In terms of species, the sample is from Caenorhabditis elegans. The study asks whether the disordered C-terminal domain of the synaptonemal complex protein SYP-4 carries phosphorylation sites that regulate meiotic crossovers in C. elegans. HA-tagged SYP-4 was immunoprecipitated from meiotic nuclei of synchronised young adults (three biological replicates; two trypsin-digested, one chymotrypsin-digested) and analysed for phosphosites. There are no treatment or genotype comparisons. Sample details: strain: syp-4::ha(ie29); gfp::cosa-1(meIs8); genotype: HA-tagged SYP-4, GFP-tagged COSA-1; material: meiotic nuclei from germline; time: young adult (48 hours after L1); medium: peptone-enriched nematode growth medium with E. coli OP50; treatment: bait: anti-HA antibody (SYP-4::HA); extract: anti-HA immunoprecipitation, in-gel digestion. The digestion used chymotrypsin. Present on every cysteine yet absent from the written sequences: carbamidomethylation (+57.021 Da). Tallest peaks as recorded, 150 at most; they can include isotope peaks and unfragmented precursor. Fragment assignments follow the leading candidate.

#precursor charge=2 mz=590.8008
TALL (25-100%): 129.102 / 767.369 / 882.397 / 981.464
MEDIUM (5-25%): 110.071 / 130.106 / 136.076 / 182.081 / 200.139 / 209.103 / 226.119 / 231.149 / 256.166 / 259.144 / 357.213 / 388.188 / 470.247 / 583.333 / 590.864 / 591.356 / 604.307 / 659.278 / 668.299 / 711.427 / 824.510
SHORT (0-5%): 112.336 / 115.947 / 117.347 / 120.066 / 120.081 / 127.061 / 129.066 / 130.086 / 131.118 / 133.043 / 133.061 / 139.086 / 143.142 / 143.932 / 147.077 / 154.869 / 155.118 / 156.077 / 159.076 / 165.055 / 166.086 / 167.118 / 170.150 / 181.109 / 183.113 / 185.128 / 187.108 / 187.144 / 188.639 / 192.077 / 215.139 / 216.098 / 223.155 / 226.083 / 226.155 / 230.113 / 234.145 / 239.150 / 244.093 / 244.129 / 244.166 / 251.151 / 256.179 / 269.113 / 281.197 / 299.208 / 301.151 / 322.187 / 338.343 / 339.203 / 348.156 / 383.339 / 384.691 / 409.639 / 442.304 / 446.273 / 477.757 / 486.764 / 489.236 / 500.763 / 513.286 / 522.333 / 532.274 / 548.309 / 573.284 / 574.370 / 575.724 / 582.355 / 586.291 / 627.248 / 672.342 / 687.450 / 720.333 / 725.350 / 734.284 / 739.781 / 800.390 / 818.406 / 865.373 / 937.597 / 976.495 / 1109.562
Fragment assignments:
182.081 y1
269.113 y2
668.299 y5
767.369 y6
882.397 y7
981.464 y8
1109.562 y9
200.139 b2
299.208 b3
865.373 y7-NH3
183.113 b2-NH3
281.197 b3-H2O
136.076 immonium Y
Peptide matches:
1) AKVDVRNESY (99%)
Mods: none; Elemental formula: C50H81N15O18; Theoretical neutral mass: 1179.5884 Da; Precursor error: -1.1 ppm; Bond coverage: 7 of 9; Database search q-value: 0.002; Measured neutral mass: 1179.587 Da